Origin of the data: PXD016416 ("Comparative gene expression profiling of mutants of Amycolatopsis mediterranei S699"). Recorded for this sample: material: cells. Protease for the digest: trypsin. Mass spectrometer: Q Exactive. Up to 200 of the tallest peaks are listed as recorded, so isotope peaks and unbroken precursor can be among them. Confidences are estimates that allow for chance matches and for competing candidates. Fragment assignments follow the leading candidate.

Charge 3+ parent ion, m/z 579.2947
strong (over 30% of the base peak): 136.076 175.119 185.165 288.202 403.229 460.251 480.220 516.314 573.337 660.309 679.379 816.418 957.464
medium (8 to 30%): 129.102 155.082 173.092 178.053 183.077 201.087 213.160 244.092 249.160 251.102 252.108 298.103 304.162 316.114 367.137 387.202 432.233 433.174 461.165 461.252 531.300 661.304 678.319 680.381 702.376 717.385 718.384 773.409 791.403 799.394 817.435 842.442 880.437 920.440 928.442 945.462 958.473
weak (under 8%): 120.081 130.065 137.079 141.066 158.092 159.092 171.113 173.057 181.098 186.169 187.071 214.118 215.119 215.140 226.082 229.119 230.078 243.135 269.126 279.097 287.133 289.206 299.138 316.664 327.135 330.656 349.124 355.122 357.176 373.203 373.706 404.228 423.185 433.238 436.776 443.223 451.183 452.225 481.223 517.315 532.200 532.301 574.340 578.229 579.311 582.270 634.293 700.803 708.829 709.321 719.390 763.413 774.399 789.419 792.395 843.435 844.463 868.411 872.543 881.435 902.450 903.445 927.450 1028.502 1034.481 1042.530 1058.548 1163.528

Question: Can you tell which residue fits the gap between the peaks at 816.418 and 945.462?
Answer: The peaks are 129.044 apart, matching glutamate (E) with residue mass 129.043.

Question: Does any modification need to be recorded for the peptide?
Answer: Modifications to report: none.

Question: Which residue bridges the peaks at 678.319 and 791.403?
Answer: The match is leucine or isoleucine (L/I): gap 113.084, residue mass 113.084.

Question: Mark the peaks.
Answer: 175.119 y1, 304.162 y2, 403.229 y3, 460.251 y4, 573.337 y5, 702.376 y6, 816.418 y7, 945.462 y8, 1058.548 y9, 367.137 b3, 480.220 b4, 678.319 b6, 791.403 b7, 920.440 b8, 1034.481 b9, 1163.528 b10, 582.270 b10 2+, 158.092 y1-NH3, 287.133 y2-NH3, 443.223 y4-NH3, 799.394 y7-NH3, 927.450 y8-H2O, 928.442 y8-NH3, 349.124 b3-H2O, 660.309 b6-H2O, 330.656 b6-H2O 2+, 387.202 b7-H2O 2+, 452.225 a4, 763.413 a7, 357.176 internal LEN, 461.252 y4 isotope, 481.223 b4 isotope, 574.340 y5 isotope

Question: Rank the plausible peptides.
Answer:
1. HNDLPTLENEIGVER [high, 99%]

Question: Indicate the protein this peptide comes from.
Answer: DNA-directed RNA polymerase subunit beta' (rpoC, A0A9R0U633), residues 145 to 159.